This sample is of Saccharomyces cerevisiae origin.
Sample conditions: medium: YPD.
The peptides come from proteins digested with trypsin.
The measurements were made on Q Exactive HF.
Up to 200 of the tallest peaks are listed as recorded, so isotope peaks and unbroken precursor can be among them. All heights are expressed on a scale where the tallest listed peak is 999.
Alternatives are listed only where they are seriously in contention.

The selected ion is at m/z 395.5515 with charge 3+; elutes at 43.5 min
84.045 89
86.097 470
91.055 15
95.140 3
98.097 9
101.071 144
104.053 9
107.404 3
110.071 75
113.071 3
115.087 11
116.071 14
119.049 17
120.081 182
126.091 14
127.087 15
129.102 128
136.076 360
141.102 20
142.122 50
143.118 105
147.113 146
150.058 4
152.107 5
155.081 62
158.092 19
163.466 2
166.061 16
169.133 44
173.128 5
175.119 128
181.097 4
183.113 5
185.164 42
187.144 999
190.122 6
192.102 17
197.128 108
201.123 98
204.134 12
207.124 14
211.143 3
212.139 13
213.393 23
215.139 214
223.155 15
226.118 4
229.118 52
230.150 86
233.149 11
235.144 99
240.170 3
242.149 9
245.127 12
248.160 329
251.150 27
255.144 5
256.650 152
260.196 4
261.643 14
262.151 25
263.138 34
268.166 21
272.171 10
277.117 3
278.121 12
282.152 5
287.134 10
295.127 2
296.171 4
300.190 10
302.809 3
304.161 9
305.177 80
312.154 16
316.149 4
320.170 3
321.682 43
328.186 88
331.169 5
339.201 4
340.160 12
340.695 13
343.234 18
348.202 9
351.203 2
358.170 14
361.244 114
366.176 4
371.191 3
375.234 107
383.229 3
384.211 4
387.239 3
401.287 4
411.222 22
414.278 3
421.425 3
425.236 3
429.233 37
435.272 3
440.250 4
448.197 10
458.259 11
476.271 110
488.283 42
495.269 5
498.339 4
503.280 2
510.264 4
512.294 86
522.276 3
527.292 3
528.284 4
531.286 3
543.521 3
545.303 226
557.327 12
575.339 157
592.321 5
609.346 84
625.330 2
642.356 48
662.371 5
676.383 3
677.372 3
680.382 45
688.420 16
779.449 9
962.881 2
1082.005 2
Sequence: EIYVAPHLSR
Confidence in the match: 99%
Molecular formula: C54H85N15O15
Theoretical neutral mass: 1183.6350 Da
Explained intensity: 32%
Backbone bonds with an ion: 7 of 9
Protein match: Polyadenylate-binding protein, cytoplasmic and nuclear (PAB1, P04147)
Protein positions: 195-204
Observed mass: 1183.633 Da
Specificity: one end was not made by the enzyme
Residues whose order the peaks leave open: E1-Y3
Peak assignments: E-H2O immonium (84.045), L/I immonium (86.097), H immonium (110.071), Y immonium (136.076), y1-NH3 (158.092), y1 (175.119), a2 (215.139), y2-NH3 (245.127), y4²⁺ (256.650), y2 (262.151), int VAP (268.166), y5-H2O²⁺ (296.171), y5²⁺ (305.177), y6²⁺ (340.695), int PHL (348.202), y3 (375.234), y4-NH3 (495.269), y4 (512.294), y5-NH3 (592.321), y5 (609.346), y6-H2O (662.371), y6 (680.382), y7 (779.449)